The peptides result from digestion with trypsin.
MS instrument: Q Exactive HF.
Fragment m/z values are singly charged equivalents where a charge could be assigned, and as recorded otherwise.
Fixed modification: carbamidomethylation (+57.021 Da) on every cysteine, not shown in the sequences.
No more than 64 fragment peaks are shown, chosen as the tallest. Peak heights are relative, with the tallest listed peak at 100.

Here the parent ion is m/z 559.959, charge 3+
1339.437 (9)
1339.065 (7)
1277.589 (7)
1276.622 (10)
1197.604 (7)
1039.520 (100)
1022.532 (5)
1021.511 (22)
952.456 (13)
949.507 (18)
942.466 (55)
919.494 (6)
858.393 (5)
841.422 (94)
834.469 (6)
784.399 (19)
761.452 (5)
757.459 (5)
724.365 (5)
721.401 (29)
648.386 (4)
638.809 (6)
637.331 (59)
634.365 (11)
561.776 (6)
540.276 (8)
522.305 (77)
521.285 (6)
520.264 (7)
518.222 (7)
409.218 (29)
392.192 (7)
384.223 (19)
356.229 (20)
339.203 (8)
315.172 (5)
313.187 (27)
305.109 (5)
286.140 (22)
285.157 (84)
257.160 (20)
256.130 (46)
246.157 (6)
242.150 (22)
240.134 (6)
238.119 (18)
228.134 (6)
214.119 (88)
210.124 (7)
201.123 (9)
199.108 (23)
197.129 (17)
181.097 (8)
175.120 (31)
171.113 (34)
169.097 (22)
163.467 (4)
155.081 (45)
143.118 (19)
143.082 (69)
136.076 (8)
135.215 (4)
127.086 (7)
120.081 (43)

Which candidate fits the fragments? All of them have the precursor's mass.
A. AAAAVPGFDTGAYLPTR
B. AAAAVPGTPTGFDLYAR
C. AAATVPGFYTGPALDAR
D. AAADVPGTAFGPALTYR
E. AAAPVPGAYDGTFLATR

Answer B: AAAAVPGTPTGFDLYAR. Count the b and y ions that match: 6 for A, 15 for B, 6 for C, 3 for D and 3 for E.

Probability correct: 99%
Ions assigned: 120.081 F immonium, 127.086 int PG-CO, 136.076 Y immonium, 143.082 b2, 143.118 int AV-CO, 155.081 int PG, 171.113 int AV, 175.120 y1, 181.097 int TP-H2O, 197.129 int VP, 199.108 int TP, 214.119 b3, 238.119 int PGT-H2O, 242.150 int AAV, 246.157 y2, 256.130 int PGT, 257.160 a4, 285.157 b4, 313.187 int AAAV, 339.203 int AAVP, 356.229 a5, 384.223 b5, 392.192 y3-NH3, 409.218 y3, 518.222 int PTGFD, 520.264 y9^2, 522.305 y4, 561.776 y10-H2O^2, 637.331 y5, 724.365 y14-NH3^2, 784.399 y6, 841.422 y7, 942.466 y8, 1021.511 y9-H2O, 1039.520 y9, 1197.604 y11, 1276.622 y12-H2O